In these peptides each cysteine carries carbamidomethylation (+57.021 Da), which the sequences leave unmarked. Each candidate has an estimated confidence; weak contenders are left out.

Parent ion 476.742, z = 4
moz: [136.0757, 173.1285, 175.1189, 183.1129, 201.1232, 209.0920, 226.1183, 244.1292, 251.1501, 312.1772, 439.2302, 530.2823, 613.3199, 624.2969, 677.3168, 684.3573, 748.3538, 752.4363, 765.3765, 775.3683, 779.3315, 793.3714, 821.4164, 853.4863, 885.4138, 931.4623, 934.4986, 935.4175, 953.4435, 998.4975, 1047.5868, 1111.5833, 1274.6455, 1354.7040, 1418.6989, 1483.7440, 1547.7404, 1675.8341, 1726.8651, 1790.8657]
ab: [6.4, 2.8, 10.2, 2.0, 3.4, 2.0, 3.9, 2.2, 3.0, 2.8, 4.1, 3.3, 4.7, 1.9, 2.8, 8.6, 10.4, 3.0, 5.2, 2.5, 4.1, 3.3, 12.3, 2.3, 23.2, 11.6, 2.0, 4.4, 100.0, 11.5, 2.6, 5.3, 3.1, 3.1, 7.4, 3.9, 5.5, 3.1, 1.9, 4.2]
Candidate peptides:
  LDKEGSYIIHAM[Oxidation]AFHR	99%
Monoisotopic mass: 1902.9411 Da; Intensity explained: 51%; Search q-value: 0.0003; Organism: Nitrososphaera viennensis; Observed mass: 1902.939 Da; Order taken from the database: G5-S6, A13-F14
Annotated peaks: 136.0757 imm(Y); 175.1189 y1; 201.1232 a2; 312.1772 y2; 530.2823 y4; 613.3199 y5-CH4SO; 677.3168 y5; 684.3573 y6-CH4SO; 748.3538 y6; 765.3765 a7; 775.3683 b7-H2O; 793.3714 b7; 821.4164 y7-CH4SO; 885.4138 y7; 934.4986 y8-CH4SO; 998.4975 y8; 1047.5868 y9-CH4SO; 1111.5833 y9; 1274.6455 y10; 1354.7040 y12-CH4SO; 1418.6989 y12; 1483.7440 y13-CH4SO; 1547.7404 y13; 1675.8341 y14; 1726.8651 y15-CH4SO; 1790.8657 y15

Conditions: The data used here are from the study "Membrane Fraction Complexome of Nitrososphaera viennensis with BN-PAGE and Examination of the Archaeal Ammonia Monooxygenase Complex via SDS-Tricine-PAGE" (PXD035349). The sample under study is from Nitrososphaera viennensis EN76. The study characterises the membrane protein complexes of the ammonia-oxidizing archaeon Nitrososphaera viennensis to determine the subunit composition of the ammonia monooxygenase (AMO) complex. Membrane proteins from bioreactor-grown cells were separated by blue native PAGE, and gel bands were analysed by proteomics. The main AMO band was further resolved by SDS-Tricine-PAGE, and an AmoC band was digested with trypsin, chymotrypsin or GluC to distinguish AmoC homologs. Sample details: strain: EN76; material: membrane fraction; medium: freshwater medium with ammonium chloride and pyruvate; setting: continuous bioreactor culture; extract: n-dodecyl-beta-D-maltoside solubilised membrane proteins, gel bands. Cleaved with trypsin. Recorded on Q Exactive HF. Where isotope peaks gave a fragment's charge, it was converted to its singly charged m/z.